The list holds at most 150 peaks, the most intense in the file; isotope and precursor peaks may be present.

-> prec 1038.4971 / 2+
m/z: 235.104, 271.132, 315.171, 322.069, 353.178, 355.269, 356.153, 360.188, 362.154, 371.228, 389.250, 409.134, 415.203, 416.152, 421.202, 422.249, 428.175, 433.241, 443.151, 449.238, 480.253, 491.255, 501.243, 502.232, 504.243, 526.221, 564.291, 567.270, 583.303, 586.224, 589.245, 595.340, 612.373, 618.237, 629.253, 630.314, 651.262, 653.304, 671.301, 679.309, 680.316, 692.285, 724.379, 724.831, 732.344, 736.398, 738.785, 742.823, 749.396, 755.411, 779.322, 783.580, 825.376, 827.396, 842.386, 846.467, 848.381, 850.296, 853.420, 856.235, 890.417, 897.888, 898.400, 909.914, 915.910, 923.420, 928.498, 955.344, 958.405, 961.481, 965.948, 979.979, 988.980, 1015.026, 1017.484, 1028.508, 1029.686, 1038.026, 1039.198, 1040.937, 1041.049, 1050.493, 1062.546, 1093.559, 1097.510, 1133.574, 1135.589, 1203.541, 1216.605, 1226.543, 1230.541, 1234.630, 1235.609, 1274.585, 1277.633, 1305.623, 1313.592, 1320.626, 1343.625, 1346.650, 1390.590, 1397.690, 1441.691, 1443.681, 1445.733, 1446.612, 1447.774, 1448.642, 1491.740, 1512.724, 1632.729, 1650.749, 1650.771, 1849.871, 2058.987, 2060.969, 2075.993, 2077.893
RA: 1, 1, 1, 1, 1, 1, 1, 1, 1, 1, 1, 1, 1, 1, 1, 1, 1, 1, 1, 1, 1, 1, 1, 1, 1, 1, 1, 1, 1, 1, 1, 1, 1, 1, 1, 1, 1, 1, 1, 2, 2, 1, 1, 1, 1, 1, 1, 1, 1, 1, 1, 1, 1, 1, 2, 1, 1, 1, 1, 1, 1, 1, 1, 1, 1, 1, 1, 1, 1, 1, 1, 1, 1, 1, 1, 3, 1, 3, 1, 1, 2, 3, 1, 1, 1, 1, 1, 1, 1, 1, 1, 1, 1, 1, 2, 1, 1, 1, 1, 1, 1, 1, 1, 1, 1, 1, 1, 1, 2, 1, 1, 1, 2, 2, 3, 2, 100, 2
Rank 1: VQAQHDYTATDTDELQLK (confidence 60%); alternatively other (confidence 40%)
Neutral mass: 2074.980 Da
Marked peaks: 846.467 y7, 961.481 y8, 1062.546 y9, 1133.574 y10, 1234.630 y11, 1397.690 y12, 1512.724 y13, 825.376 y14²⁺, 988.980 y17²⁺, 564.291 b5, 679.309 b6, 842.386 b7, 1230.541 b11, 1446.612 b13, 371.228 y3-NH3, 612.373 y5-H2O, 1216.605 y11-H2O, 1632.729 y14-NH3, 1097.510 b10-H2O, 1313.592 b12-H2O, 779.322 b14-H2O²⁺, 2075.993 p

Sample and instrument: Biological source: Homo sapiens. The peptides come from proteins digested with trypsin. Data acquired on timsTOF Pro. Note that fragments of known charge are reported as if singly charged.